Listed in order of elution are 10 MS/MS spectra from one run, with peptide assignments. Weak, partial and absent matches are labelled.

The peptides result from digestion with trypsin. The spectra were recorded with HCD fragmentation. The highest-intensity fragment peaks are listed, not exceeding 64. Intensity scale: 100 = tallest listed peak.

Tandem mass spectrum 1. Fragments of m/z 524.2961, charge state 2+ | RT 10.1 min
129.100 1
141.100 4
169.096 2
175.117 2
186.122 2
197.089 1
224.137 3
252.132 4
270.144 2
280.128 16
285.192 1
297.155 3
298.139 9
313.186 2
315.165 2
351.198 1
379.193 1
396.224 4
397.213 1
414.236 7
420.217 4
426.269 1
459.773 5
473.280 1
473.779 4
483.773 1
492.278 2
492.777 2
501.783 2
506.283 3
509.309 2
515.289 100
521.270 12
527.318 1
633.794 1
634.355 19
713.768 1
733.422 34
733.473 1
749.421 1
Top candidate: EK(+57.02)VLTSSAR (moderate, 70%); else anything else (very weak, 30%)
Fragment matches:
| m/z | ion |
|---|---|
| 175.117 | y1 |
| 420.217 | y4 |
| 521.270 | y5 |
| 634.355 | y6 |
| 733.422 | y7 |
| 459.773 | y8++ |
| 315.165 | b2 |
| 414.236 | b3 |
| 527.318 | b4 |
| 252.132 | y5-H2O++ |
| 297.155 | b2-H2O |
| 298.139 | b2-NH3 |
| 396.224 | b3-H2O |
| 397.213 | b3-NH3 |
| 509.309 | b4-H2O |
| 515.289 | parent-H2O++ |
| 285.192 | internal K(+57.02)V |

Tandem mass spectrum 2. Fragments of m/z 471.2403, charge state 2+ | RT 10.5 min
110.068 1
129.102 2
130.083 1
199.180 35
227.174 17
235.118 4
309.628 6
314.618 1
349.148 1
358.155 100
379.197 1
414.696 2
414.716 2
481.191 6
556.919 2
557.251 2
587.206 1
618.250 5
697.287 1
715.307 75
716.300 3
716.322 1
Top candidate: IIPHC(+57.02)C(+71.04)K (moderate, 75%); else anything else (very weak, 25%)
Fragment matches:
| m/z | ion |
|---|---|
| 481.191 | y3 |
| 618.250 | y4 |
| 309.628 | y4++ |
| 715.307 | y5 |
| 358.155 | y5++ |
| 414.696 | y6++ |
| 227.174 | b2 |
| 129.102 | y1-H2O |
| 199.180 | a2 |
| 235.118 | internal PH |

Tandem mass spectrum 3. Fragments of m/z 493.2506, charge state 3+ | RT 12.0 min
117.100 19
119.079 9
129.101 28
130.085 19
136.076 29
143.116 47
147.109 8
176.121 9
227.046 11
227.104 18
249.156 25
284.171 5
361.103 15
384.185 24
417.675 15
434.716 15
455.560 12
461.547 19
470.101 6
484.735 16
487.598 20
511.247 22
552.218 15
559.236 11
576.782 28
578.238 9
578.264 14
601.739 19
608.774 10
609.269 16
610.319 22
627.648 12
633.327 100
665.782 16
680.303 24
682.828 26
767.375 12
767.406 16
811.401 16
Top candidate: LPE(+57.02)NVTPEEQHK (very weak, 20%); else (+57.02)-LPENVTPEEQHK (very weak, 15%); else anything else (moderate, 65%)
Same sequence; the site is what is uncertain.
Fragment matches (top candidate):
| m/z | ion |
|---|---|
| 284.171 | y2 |
| 767.375 | y6 |
| 384.185 | y6++ |
| 434.716 | y7++ |
| 682.828 | y11++ |
| 511.247 | b4 |
| 610.319 | b5 |
| 129.101 | y1-H2O |
| 130.085 | y1-NH3 |

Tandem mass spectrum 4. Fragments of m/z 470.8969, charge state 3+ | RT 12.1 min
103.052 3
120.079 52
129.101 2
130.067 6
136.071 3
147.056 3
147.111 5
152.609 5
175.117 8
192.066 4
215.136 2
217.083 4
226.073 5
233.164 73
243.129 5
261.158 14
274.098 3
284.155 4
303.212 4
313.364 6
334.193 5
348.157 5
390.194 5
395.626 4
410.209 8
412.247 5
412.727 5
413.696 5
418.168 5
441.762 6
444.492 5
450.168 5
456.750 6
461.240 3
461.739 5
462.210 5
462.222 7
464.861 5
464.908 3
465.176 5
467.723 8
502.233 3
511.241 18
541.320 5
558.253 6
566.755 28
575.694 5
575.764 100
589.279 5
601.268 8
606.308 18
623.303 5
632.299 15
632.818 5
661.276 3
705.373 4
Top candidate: FIESDNVC(+57.02)E(+14.02)KR (strong, 85%); else anything else (very weak, 15%)
Molecular formula: C59H95N17O21S
Fragment matches:
| m/z | ion |
|---|---|
| 175.117 | y1 |
| 303.212 | y2 |
| 606.308 | y4 |
| 705.373 | y5 |
| 410.209 | y6++ |
| 467.723 | y7++ |
| 511.241 | y8++ |
| 575.764 | y9++ |
| 632.299 | y10++ |
| 261.158 | b2 |
| 589.279 | y4-NH3 |
| 502.233 | y8-H2O++ |
| 566.755 | y9-H2O++ |
| 623.303 | y10-H2O++ |
| 233.164 | a2 |
| 217.083 | internal ES |
| 120.079 | imm F |

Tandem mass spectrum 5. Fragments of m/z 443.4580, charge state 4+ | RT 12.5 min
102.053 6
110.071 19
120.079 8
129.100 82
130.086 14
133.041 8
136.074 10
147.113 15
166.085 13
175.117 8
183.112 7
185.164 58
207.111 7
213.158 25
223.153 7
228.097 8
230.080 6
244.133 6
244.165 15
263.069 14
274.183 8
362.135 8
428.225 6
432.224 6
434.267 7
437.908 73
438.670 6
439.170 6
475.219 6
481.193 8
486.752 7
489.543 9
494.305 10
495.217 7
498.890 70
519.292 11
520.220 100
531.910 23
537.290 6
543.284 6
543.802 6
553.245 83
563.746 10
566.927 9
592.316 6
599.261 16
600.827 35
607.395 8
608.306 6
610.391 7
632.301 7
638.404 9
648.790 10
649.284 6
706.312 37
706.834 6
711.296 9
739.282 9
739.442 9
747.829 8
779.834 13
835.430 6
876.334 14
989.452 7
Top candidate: LVM(+15.99)DVAHIHEEC(+71.04)C(+57.02)K (strong, 90%)
Molecular formula: C73H119N21O24S3
Fragment matches:
| m/z | ion |
|---|---|
| 147.113 | y1 |
| 481.193 | y3 |
| 739.282 | y5 |
| 876.334 | y6 |
| 438.670 | y6++ |
| 495.217 | y7++ |
| 563.746 | y8++ |
| 599.261 | y9++ |
| 648.790 | y10++ |
| 706.312 | y11++ |
| 779.834 | y12++ |
| 520.220 | y12+++ |
| 553.245 | y13+++ |
| 213.158 | b2 |
| 475.219 | b4 |
| 130.086 | y1-NH3 |
| 747.829 | y12-CH4SO++ |
| 185.164 | a2 |
| 263.069 | internal M(+15.99)D |
| 362.135 | internal VM(+15.99)D |
| 110.071 | imm H |
| 439.170 | y6++ isotope |

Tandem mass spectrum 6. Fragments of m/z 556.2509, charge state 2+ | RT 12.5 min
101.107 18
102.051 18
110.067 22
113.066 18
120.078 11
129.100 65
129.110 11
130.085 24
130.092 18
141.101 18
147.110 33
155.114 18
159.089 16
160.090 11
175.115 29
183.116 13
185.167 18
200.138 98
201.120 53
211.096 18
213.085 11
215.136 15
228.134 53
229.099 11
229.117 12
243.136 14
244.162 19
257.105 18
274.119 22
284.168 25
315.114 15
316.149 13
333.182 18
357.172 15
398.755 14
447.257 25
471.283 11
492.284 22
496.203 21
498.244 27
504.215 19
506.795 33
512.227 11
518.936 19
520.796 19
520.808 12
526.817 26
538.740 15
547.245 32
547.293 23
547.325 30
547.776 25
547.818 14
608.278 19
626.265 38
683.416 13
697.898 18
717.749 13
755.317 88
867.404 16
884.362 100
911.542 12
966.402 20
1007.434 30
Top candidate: NLEENYC(+57.02)R(+14.02) (moderate, 70%); else anything else (very weak, 30%)
Fragment matches:
| m/z | ion |
|---|---|
| 512.227 | y3 |
| 626.265 | y4 |
| 755.317 | y5 |
| 884.362 | y6 |
| 228.134 | b2 |
| 357.172 | b3 |
| 200.138 | a2 |
| 547.245 | parent-H2O++ |

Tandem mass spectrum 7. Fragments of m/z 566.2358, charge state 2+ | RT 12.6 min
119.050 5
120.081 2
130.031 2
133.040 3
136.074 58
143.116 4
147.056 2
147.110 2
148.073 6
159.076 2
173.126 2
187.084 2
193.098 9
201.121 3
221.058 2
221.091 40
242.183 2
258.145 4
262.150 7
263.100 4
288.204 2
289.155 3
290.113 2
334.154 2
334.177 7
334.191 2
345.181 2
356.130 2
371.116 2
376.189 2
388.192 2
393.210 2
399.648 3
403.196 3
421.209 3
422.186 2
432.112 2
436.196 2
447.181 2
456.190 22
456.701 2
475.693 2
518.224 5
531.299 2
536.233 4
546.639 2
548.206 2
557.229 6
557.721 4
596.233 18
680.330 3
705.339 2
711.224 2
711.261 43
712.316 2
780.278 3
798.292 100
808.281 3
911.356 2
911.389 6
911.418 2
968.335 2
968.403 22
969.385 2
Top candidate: YGLSDC(+57.02)C(+71.04)SR (strong, 90%)
Molecular formula: C44H70N14O17S2
Fragment matches:
| m/z | ion |
|---|---|
| 262.150 | y2 |
| 436.196 | y3 |
| 596.233 | y4 |
| 711.261 | y5 |
| 356.130 | y5++ |
| 798.292 | y6 |
| 399.648 | y6++ |
| 911.356 | y7 |
| 456.190 | y7++ |
| 968.403 | y8 |
| 221.091 | b2 |
| 334.177 | b3 |
| 421.209 | b4 |
| 536.233 | b5 |
| 780.278 | y6-H2O |
| 447.181 | y7-H2O++ |
| 475.693 | y8-H2O++ |
| 403.196 | b4-H2O |
| 518.224 | b5-H2O |
| 193.098 | a2 |
| 557.229 | parent-H2O++ |
| 557.721 | parent-NH3++ |
| 258.145 | internal GLS |
| 136.074 | imm Y |

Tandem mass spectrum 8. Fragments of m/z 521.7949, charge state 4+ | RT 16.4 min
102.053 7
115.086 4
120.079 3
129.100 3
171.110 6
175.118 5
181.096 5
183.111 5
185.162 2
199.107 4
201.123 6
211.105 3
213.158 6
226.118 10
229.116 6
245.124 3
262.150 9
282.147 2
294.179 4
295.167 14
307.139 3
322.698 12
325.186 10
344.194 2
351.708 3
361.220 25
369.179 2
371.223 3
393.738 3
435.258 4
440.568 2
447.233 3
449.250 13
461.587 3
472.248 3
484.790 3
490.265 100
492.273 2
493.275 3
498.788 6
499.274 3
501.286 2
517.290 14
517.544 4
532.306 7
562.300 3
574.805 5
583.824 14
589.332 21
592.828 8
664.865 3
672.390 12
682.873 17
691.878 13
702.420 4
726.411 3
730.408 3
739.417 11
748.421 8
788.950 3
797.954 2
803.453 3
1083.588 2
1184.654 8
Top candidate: QIVE(-18.01)SFVPRIC(+57.02)ALVIDSR (very weak, 20%); else QIVES(-18.01)FVPRIC(+57.02)ALVIDSR (very weak, 10%); else anything else (moderate, 70%)
Same sequence; the site is what is uncertain.
Fragment matches (top candidate):
| m/z | ion |
|---|---|
| 175.118 | y1 |
| 262.150 | y2 |
| 490.265 | y4 |
| 589.332 | y5 |
| 295.167 | y5++ |
| 702.420 | y6 |
| 351.708 | y6++ |
| 691.878 | b12++ |
| 748.421 | b13++ |
| 797.954 | b14++ |
| 245.124 | y2-NH3 |
| 472.248 | y4-H2O |
| 1184.654 | y10-H2O |
| 592.828 | y10-H2O++ |
| 682.873 | b12-H2O++ |
| 739.417 | b13-H2O++ |
| 788.950 | b14-H2O++ |
| 517.290 | parent-H2O++++ |
| 120.079 | imm F |
| 517.544 | parent-H2O++++ isotope |

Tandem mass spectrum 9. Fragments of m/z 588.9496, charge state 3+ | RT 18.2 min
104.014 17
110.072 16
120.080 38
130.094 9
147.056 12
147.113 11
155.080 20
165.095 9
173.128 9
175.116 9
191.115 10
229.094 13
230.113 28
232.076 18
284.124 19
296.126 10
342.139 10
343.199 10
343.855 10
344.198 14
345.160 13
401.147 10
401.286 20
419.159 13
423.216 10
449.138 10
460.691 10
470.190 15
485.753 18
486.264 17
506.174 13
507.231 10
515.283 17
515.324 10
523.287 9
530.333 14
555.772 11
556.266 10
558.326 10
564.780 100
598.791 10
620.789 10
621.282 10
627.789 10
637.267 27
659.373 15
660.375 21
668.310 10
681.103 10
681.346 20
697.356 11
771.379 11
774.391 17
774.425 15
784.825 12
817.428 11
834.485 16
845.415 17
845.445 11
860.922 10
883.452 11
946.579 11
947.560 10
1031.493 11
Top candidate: E(+14.02)YC(+57.02)GIPGEADEELLR (strong, 85%); else anything else (very weak, 15%)
Molecular formula: C75H117N19O28S
Fragment matches:
| m/z | ion |
|---|---|
| 175.116 | y1 |
| 401.286 | y3 |
| 530.333 | y4 |
| 659.373 | y5 |
| 774.391 | y6 |
| 845.445 | y7 |
| 423.216 | y7++ |
| 1031.493 | y9 |
| 564.780 | y10++ |
| 637.267 | b5 |
| 555.772 | y10-H2O++ |
| 556.266 | y10-NH3++ |
| 506.174 | b4-H2O |
| 284.124 | internal PGE |
| 470.190 | internal PGEAD |

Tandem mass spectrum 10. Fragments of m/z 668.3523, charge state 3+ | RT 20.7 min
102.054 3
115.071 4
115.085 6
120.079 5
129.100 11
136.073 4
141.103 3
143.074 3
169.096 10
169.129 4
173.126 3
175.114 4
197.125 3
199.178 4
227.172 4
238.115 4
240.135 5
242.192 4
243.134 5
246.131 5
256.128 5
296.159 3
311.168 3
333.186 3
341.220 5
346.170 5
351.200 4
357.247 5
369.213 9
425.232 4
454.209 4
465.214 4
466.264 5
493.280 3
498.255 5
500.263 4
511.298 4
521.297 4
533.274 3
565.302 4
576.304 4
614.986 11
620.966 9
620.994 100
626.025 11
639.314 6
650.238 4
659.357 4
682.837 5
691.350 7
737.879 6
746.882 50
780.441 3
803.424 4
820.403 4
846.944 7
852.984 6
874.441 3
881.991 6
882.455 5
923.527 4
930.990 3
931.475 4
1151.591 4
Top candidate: none found